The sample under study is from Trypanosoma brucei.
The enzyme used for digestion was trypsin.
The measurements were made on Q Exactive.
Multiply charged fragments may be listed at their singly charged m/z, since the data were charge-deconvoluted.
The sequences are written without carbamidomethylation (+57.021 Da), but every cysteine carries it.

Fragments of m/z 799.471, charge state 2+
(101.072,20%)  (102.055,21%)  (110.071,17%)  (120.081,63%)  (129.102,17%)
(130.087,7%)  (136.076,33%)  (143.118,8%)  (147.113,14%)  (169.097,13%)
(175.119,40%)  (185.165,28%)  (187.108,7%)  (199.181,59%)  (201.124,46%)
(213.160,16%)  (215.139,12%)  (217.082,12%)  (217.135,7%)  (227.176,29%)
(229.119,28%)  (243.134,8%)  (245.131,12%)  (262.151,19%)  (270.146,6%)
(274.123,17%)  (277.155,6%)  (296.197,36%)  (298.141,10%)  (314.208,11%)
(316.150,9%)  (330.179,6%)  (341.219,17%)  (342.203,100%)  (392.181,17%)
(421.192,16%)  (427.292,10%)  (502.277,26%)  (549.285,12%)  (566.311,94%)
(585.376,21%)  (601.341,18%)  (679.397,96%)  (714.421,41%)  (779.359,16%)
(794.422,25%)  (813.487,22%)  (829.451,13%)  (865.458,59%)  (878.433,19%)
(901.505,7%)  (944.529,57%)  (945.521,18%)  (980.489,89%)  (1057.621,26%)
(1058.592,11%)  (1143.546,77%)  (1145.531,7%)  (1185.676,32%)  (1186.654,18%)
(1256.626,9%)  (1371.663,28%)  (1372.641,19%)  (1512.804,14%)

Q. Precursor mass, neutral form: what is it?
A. The calculation (m/z − 1.00728) × 2 returns 1596.927 Da.

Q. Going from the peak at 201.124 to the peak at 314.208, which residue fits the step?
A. Observed 113.084, residue mass 113.084, matched to leucine or isoleucine (L/I).

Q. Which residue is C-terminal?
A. Arginine, symbol R.

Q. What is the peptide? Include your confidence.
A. {"LSLVQIMVESPILR": 0.99}

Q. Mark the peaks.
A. 175.119 (y1), 585.376 (y5), 714.421 (y6), 813.487 (y7), 944.529 (y8), 1057.621 (y9), 1185.676 (y10), 201.124 (b2), 314.208 (b3), 296.197 (b3-H2O), 101.072 (imm. Q), 102.055 (imm. E)

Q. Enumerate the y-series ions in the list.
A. y1, y5, y6, y7, y8, y9 and y10.

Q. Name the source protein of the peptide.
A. DNA mismatch repair protein, putative (Tb10.26.1030, Q389N7), residues 379 to 392.

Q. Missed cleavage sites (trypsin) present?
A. No site was missed.

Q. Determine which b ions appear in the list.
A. b2 and b3.